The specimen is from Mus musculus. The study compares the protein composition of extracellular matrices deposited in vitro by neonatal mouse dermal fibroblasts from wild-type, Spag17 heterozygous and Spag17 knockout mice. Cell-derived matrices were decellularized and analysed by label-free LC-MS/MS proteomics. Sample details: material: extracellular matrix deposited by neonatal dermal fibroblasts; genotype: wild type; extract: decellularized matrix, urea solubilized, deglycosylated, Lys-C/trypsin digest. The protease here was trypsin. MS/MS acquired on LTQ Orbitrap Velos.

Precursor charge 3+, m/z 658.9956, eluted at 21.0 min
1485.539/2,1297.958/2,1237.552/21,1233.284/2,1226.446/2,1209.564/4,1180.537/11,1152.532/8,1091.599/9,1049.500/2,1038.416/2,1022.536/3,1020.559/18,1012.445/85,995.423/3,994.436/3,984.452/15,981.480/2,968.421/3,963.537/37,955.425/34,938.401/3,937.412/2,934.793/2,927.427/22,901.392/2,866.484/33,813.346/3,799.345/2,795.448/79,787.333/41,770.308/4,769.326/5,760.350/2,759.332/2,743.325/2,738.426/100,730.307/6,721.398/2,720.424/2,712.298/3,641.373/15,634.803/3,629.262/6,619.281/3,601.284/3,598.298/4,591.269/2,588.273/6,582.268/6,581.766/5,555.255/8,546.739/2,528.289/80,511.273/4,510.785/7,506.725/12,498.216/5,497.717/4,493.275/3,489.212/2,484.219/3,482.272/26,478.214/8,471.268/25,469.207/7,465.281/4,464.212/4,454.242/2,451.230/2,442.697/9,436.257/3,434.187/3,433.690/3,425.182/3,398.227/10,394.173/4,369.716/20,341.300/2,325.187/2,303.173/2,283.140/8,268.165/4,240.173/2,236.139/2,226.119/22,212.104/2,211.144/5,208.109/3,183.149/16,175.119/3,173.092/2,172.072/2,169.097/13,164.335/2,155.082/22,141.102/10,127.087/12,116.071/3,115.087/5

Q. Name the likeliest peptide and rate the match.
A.
- NGDRGETGPAGPAGPIGPAGAR, secure, 99%

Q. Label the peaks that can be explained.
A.
  127.087 internal GP-28
  141.102 internal PA-28
  155.082 internal GP
  169.097 internal PA
  172.072 b2
  175.119 y1
  183.149 internal PI-28
  211.144 internal PI
  226.119 internal GPA
  236.139 y5^2
  268.165 internal GPI
  283.140 internal GPAG
  325.187 internal GPIG
  369.716 y8^2
  394.173 b8^2
  398.227 y9^2
  433.690 b9-18^2
  434.187 b9-17^2
  436.257 internal PAGPI
  442.697 b9^2
  451.230 internal PAGPAG
  454.242 y5-17
  469.207 b10-18^2
  471.268 y5
  478.214 b10^2
  482.272 y11^2
  493.275 internal PAGPIG
  497.717 b11-18^2
  498.216 b11-17^2
  506.725 b11^2
  510.785 y12^2
  528.289 y6
  546.739 b12-17^2
  555.255 b12^2
  581.766 b13-18^2
  582.268 b13-18^2 M+1
  619.281 b14^2
  629.262 b6
  641.373 y7
  712.298 b7-18
  721.398 y8-17
  730.307 b7
  738.426 y8
  769.326 b8-18
  770.308 b8-17
  787.333 b8
  795.448 y9
  866.484 y10
  927.427 a10
  937.412 b10-18
  938.401 b10-17
  955.425 b10
  963.537 y11
  984.452 a11
  994.436 b11-18
  995.423 b11-17
  1012.445 b11
  1020.559 y12
  1091.599 y13
  1180.537 b13
  1209.564 a14
  1237.552 b14

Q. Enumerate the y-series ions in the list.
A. y1, y5, y6, y7, y8, y9, y10, y11, y12 and y13.

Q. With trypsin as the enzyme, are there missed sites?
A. Uncut after R4; total 1.

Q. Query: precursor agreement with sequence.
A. From the calculated m/z, 658.9962, an error of -0.9 ppm follows.